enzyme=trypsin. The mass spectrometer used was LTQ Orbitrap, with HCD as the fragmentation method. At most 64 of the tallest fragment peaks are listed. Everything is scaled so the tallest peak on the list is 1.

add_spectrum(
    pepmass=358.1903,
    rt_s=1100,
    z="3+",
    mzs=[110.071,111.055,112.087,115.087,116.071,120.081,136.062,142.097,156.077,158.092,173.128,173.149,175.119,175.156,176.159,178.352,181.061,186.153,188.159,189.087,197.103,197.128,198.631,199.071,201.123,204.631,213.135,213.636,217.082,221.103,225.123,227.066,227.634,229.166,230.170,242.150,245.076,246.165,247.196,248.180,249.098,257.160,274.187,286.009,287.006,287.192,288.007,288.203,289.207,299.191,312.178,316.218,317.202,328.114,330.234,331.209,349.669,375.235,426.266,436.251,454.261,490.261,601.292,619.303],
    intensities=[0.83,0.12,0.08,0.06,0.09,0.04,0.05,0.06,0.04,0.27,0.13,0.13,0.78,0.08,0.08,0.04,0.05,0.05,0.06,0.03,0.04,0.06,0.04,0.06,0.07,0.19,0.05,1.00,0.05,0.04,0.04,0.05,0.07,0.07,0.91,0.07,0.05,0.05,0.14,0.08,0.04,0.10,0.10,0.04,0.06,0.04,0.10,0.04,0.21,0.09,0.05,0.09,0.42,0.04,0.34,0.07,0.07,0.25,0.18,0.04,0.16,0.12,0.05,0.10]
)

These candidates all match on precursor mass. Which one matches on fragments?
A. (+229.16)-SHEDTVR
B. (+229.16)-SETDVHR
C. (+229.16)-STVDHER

A - (+229.16)-SHEDTVR.

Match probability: 99%
Ions assigned:
110.071 → Imm-H
112.087 → Imm-R-NH3
158.092 → y1-NH3
173.128 → internal-TV-CO
175.119 → y1
189.087 → internal-DT-CO
199.071 → internal-DT-H2O
201.123 → internal-TV
217.082 → internal-DT
227.066 → internal-ED-H2O
227.634 → b2++
230.170 → whole tag
245.076 → internal-ED
257.160 → y2-NH3
274.187 → y2
289.207 → a1
317.202 → b1
349.669 → b4++
375.235 → y3
426.266 → a2
436.251 → b2-H2O
454.261 → b2
490.261 → y4
601.292 → y5-H2O
619.303 → y5